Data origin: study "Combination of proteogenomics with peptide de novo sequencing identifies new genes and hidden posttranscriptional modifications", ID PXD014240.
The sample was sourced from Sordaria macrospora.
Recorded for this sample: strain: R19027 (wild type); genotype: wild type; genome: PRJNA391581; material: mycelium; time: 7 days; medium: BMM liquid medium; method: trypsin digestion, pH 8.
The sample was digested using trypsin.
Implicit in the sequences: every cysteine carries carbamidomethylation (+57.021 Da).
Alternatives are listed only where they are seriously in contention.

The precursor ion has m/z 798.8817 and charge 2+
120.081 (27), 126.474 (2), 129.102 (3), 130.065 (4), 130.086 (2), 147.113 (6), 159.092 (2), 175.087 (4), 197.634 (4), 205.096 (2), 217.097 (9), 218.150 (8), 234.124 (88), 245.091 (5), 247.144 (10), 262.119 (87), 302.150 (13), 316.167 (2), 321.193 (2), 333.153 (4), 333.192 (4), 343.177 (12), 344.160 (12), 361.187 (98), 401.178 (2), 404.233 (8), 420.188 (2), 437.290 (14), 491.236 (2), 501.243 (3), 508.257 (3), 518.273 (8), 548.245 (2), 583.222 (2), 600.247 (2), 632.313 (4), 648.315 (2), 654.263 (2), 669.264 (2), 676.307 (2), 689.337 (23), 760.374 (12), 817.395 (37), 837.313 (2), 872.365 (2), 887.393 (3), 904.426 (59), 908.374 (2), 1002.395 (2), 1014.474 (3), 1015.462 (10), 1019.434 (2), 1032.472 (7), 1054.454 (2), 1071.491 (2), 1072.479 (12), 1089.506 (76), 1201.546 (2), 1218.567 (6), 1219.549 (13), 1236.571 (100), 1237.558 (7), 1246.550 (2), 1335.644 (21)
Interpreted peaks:
* 147.113 = y1
* 218.150 = y2
* 404.233 = y3
* 518.273 = y4
* 632.313 = y5
* 689.337 = y6
* 760.374 = y7
* 817.395 = y8
* 904.426 = y9
* 1089.506 = y11
* 1236.571 = y12
* 1335.644 = y13
* 262.119 = b2
* 361.187 = b3
* 508.257 = b4
* 129.102 = y1-H2O
* 130.086 = y1-NH3
* 501.243 = y4-NH3
* 887.393 = y9-NH3
* 1014.474 = y10-H2O
* 1015.462 = y10-NH3
* 1071.491 = y11-H2O
* 1072.479 = y11-NH3
* 1218.567 = y12-H2O
* 1219.549 = y12-NH3
* 245.091 = b2-NH3
* 343.177 = b3-H2O
* 344.160 = b3-NH3
* 548.245 = b5-NH3
* 676.307 = b6-NH3
* 234.124 = a2
* 333.192 = a3
* 205.096 = internal FG
* 247.144 = internal FV
* 333.153 = internal FGQ
* 420.188 = internal FGQS
* 120.081 = immonium F
* 159.092 = immonium W
Call: NFVFGQSGAGNNWAK, almost certain, 99%
Calculated mass: 1595.7481 Da | Precursor error: +0.5 ppm | Share of listed intensity explained: 89% | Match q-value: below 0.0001 | Precursor neutral mass: 1595.749 Da | Cleavage: one end was not made by the enzyme